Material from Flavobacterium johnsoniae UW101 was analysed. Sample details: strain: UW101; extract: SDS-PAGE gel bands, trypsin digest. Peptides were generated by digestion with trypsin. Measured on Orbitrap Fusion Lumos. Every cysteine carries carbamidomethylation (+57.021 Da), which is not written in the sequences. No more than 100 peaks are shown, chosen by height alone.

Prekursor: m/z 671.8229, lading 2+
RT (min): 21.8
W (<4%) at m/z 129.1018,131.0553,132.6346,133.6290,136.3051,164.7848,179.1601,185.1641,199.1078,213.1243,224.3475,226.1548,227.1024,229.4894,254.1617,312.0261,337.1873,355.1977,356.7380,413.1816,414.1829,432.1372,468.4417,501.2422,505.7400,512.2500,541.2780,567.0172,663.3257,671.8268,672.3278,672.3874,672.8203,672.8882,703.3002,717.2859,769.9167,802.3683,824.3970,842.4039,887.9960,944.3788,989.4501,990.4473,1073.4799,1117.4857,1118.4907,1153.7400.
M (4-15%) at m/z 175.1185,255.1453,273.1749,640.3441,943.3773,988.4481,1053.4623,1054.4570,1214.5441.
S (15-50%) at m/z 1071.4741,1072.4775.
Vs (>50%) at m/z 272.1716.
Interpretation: KPEWVSDNDPR (99%)
Formula: C58H87N17O20
Calculated monoisotopic mass: 1341.6313 Da
Intensity explained: 87%
Cleavages seen: 8 of 10
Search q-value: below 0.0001
Species: Flavobacterium johnsoniae
Order not shown by the fragments: S6-D7, N8-D9
Peak identities: 272.1716 = y2 | 1071.4741 = b9 | 1072.4775 = b9 13C | 273.1749 = y2 13C | 1054.4570 = b9-NH3 | 175.1185 = y1 | 1214.5441 = y10 | 988.4481 = y8 | 640.3441 = b5 | 1053.4623 = b9-H2O | 255.1453 = y2-NH3 | 413.1816 = internal PEW | 226.1548 = b2 | 671.8268 = precursor 2+ | 703.3002 = y6 | 989.4501 = y8 13C | 1117.4857 = y9 | 227.1024 = internal PE | 802.3683 = y7 | 337.1873 = b3-H2O | 355.1977 = b3 | 501.2422 = y4 | 1118.4907 = y9 13C | 1073.4799 = b9 13C2 | 672.3278 = precursor 2+ 13C | 842.4039 = b7 | 541.2780 = b4 | 432.1372 = internal SDND | 254.1617 = y2-H2O | 199.1078 = internal PE-CO | 990.4473 = y8 13C2 | 512.2500 = internal PEWV | 414.1829 = internal PEW 13C | 824.3970 = b7-H2O